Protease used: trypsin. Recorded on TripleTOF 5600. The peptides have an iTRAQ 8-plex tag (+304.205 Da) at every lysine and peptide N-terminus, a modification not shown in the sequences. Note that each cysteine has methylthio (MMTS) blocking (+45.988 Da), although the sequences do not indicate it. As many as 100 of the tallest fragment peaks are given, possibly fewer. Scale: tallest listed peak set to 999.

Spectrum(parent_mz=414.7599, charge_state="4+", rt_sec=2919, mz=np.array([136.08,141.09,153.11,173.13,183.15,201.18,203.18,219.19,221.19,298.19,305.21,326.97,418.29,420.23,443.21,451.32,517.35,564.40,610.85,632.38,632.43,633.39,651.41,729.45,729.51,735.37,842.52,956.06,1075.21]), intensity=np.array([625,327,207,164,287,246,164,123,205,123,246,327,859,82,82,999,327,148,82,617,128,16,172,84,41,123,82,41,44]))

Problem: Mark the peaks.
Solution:
y1 +K	451.32
y2 +I	564.40
b1 +L	418.29
b2 +V	517.35
b4 +DP	729.45
b5 +L	842.52
y8-H2O^2	610.85
imm(Y)	136.08
tag ion	305.21

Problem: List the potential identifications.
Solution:
1. LVDPLYSIK (99%)